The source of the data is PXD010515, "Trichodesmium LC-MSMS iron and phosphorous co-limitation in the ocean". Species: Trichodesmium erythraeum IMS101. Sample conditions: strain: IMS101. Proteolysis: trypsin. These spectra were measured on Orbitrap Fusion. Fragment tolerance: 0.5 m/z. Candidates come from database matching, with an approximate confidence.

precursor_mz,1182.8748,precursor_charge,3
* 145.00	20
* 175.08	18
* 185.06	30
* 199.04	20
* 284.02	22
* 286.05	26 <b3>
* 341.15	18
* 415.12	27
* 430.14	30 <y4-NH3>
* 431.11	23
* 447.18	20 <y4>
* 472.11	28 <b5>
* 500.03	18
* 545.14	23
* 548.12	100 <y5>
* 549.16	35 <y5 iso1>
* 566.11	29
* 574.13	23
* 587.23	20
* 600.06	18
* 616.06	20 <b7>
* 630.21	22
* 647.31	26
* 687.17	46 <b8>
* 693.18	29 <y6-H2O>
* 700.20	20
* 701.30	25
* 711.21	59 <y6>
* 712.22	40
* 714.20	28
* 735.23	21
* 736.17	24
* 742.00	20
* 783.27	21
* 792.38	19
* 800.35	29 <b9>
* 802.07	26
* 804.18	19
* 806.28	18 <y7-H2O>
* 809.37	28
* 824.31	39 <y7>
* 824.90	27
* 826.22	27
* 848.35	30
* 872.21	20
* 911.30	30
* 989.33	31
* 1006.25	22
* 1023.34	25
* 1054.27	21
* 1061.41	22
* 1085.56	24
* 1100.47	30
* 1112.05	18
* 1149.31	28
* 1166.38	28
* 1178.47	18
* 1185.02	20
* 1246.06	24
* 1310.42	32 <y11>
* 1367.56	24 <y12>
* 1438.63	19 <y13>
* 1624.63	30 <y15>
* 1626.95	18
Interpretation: AVDADSGAIGGSASQEFM(+15.99)VLADAGEDEILYTQDGK (prob. 90%)
Modified residues: oxidation on M18
Molecular formula: C149H232N38O60S
Monoisotopic mass: 3545.5992 Da
Share of listed intensity explained: 34%
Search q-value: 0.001
Source protein: Proline--tRNA ligase (proS, Q116D3)